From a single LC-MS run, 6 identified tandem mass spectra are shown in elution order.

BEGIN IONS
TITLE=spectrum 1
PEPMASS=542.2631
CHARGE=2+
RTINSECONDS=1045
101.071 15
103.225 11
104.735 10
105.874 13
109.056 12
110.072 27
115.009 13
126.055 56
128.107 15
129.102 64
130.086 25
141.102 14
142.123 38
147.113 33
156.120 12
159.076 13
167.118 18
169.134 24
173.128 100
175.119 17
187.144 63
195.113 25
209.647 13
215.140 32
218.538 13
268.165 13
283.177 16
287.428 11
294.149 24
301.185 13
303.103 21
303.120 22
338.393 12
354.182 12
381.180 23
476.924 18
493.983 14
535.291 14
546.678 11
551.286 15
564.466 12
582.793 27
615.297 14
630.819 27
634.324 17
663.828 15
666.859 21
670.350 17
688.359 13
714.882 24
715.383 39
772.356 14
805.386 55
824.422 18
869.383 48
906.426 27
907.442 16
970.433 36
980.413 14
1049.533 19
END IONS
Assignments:
147.113 y1 +K
381.180 y3 +AM(+31.99)
551.286 y5 +GL
869.383 y8 +GNM(+15.99)
970.433 y9 +T
215.140 b2 +IT
129.102 y1-H2O
130.086 y1-NH3
634.324 y6-CH4SO
805.386 y8-CH4SO
187.144 a2
Best match: ITGNM(+15.99)GLAM(+31.99)K (probable)
Explained intensity: 30%
Bond coverage: 5 of 9
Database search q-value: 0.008
Order not shown by the fragments: G3-M5, G6-L7, A8-M9

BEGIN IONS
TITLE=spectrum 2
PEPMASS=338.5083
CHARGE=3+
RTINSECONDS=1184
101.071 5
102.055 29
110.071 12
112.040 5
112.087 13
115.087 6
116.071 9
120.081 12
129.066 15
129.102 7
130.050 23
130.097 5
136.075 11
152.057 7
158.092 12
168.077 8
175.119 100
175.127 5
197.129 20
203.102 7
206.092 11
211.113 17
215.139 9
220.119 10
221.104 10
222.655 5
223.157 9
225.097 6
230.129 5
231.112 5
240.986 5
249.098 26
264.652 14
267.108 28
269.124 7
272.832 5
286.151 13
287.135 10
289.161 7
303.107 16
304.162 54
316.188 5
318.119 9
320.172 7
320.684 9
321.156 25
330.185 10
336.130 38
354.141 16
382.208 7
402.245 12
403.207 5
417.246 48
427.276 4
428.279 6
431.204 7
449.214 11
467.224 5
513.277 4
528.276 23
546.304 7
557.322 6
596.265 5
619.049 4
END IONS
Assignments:
175.119 y1 +R
304.162 y2 +E
417.246 y3 +L
267.108 b2 +EH
354.141 b3 +S
467.224 b4 +L
596.265 b5 +E
158.092 y1-NH3
286.151 y2-H2O
287.135 y2-NH3
528.276 y4-H2O
249.098 b2-H2O
336.130 b3-H2O
449.214 b4-H2O
102.055 a1
225.097 internal-HS
110.071 H immonium
112.087 R-NH3 immonium
Best match: EHSLELER isolated at M+1 (secure)
Explained intensity: 52%
Bond coverage: 6 of 7
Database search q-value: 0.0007
Order not shown by the fragments: E1-H2

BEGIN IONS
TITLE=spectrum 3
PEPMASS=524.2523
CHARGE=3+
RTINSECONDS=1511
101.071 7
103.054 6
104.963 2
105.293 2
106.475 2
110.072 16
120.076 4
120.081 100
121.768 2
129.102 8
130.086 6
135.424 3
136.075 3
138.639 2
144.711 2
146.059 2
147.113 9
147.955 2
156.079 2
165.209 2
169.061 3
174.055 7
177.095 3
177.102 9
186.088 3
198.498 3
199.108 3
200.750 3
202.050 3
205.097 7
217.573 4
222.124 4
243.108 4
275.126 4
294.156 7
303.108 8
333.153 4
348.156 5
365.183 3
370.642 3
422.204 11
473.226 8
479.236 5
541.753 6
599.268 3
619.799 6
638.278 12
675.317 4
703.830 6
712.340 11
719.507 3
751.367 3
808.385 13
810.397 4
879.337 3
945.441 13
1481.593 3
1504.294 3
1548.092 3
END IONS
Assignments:
147.113 y1 +K
365.183 y2 +W(+31.99)
422.204 y3 +G
638.278 y5 +SE
751.367 y6 +L
808.385 y7 +G
945.441 y8 +H
473.226 y8^2
541.753 y9^2 +H
619.799 y11^2 +GV
712.340 y13^2 +GQ
205.097 b2 +FG
333.153 b3 +Q
129.102 y1-H2O
130.086 y1-NH3
348.156 y2-NH3
675.317 y12-NH3^2
703.830 y13-NH3^2
177.102 a2
186.088 internal-GQ
243.108 internal-GQG
275.126 internal-HH
294.156 internal-GVH
101.071 Q immonium
110.072 H immonium
120.081 F immonium
Best match: FGQGVHHGLSEGW(+31.99)K (probable)
Explained intensity: 72%
Bond coverage: 11 of 13
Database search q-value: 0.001
Order not shown by the fragments: G4-V5, S10-E11

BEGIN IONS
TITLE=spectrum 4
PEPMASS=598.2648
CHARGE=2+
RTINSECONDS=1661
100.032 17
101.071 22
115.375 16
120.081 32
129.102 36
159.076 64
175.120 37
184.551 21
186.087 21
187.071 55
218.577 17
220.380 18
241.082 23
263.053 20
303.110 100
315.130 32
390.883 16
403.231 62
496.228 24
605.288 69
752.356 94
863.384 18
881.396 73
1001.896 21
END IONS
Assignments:
175.120 y1 +R
403.231 y3 +VE
605.288 y5 +SD
752.356 y6 +F
881.396 y7 +E
187.071 b2 +DA
315.130 b3 +Q
863.384 y7-H2O
496.228 y8-H2O^2
159.076 a2
101.071 Q immonium
120.081 F immonium
Best match: DAQEFSDVER (secure)
Explained intensity: 64%
Bond coverage: 6 of 9
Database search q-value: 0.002
Order not shown by the fragments: D1-A2, S6-D7, V8-E9

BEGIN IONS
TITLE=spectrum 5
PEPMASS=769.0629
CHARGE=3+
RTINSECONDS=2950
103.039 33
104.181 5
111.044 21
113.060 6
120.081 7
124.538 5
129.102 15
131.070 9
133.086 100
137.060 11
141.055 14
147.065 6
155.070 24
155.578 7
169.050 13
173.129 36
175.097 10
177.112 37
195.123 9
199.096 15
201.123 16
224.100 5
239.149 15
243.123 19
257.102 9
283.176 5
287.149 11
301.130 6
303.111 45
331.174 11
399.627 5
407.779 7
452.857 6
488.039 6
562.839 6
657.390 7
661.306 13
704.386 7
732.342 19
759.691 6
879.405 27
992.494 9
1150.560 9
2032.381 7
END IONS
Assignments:
661.306 y5
732.342 y6 +A
879.405 y7 +F
992.494 y8 +L
1150.560 y10 +SA
201.123 b2 +SL
657.390 b7
704.386 b15-NH3^2
173.129 a2
283.176 internal-KPG
120.081 F immonium
Best match: SLGSALKPGEGRSALFAGNEWR isolated at M+2 (probable)
Explained intensity: 23%
Bond coverage: 7 of 21
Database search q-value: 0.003
Order not shown by the fragments: S1-L2, G3-K7, P8-R12, S13-A14, G18-R22

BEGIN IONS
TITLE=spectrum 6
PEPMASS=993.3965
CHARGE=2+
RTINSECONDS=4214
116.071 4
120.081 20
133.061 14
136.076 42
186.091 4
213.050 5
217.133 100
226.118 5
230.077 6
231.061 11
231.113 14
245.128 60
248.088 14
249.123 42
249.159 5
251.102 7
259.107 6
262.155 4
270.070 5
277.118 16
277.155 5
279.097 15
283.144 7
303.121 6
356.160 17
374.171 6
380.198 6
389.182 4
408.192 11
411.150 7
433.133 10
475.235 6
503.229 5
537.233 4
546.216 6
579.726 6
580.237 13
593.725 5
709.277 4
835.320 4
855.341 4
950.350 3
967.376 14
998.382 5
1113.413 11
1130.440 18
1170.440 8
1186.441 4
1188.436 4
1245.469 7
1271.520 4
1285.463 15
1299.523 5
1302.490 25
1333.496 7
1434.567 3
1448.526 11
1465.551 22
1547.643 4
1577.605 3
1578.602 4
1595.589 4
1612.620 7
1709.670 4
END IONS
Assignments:
133.061 y1 +N
270.070 y2 +D(+21.98)
433.133 y3 +Y
546.216 y4 +L
709.277 y5 +Y
967.376 y8 +GSN
1130.440 y9 +Y
1245.469 y10 +D
1302.490 y11 +G
1465.551 y12 +Y
1612.620 y13 +F
1709.670 y14 +P
277.118 b2 +EF
374.171 b3 +P
950.350 y8-NH3
1113.413 y9-NH3
1285.463 y11-NH3
1448.526 y12-NH3
1595.589 y13-NH3
259.107 b2-H2O
356.160 b3-H2O
503.229 b4-H2O
249.123 a2
217.133 internal-FP-CO
245.128 internal-FP
249.159 internal-YL-CO
251.102 internal-DY-CO
277.155 internal-YL
279.097 internal-DY
408.192 internal-PFY
580.237 internal-PFYGD
120.081 F immonium
136.076 Y immonium
Best match: EFPFYGDYGSNYLYDN plus a sodium ion in place of a proton (+21.982 Da), site not determined (probable)

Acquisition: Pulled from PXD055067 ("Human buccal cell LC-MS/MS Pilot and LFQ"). organism=Homo sapiens. Protein digestion was performed with trypsin. The instrument in this experiment was Q Exactive HF-X; ions were fragmented by HCD.